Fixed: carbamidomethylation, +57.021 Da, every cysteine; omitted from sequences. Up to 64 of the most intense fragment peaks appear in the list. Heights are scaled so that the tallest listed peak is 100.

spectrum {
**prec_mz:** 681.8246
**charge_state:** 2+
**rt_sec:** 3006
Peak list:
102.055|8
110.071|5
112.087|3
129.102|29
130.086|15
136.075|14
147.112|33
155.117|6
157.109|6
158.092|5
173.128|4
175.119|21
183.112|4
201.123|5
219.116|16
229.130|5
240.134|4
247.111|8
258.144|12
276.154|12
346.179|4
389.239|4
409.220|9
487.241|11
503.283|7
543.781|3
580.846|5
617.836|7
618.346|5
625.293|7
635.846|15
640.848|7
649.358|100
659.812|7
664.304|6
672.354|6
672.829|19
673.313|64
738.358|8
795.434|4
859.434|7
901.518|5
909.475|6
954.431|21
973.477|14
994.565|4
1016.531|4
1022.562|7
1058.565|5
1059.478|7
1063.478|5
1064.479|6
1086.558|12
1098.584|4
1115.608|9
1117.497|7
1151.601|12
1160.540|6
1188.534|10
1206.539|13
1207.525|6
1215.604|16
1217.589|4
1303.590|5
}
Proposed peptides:
1. RFGFTESEYAR, probability 0.99
Mods: none
Formula: C61H87N17O19
Monoisotopic mass: 1361.6364 Da
Precursor error: -1.3 ppm
Explained intensity: 33%
Backbone bonds with an ion: 6 of 10
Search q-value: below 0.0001
Stretches of unproven order: G3-E6, S7-E8
Interpreted peaks: 673.31: parent-NH3 2+; 175.12: y1; 954.43: b8; 672.83: parent-H2O 2+; 136.08: immonium Y; 1206.54: y10; 1188.53: b10; 409.22: y3; 102.06: immonium E; 738.36: b6; 625.29: y5; 1059.48: y9; 1117.50: b9; 157.11: y1-H2O; 1160.54: a10; 229.13: y2-NH3; 158.09: y1-NH3; 112.09: immonium R-NH3

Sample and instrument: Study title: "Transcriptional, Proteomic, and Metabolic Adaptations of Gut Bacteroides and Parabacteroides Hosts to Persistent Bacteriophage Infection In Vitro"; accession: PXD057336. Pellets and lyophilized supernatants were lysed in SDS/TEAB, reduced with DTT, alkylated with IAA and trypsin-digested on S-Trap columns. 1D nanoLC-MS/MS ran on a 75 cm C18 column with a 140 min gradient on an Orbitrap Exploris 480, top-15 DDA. Digestion: trypsin. The fragmentation method was HCD, and the measurements were made on Orbitrap Exploris 480.